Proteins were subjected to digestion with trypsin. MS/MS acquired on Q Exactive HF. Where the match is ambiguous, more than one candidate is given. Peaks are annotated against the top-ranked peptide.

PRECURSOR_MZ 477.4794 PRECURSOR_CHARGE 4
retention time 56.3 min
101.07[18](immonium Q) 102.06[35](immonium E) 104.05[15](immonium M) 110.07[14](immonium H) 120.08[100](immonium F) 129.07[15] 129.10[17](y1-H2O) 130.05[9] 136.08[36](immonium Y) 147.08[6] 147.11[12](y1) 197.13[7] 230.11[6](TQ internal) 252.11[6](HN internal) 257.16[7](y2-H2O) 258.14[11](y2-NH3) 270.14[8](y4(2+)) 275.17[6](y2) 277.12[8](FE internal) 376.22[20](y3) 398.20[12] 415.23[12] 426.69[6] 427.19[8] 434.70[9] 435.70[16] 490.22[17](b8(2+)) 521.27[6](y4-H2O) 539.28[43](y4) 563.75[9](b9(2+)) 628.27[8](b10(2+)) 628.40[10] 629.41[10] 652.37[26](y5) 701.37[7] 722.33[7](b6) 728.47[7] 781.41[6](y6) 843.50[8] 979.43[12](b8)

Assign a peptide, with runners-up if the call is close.
MPHNLEEQFEIYTQK
Estimated confidence: very high, 99%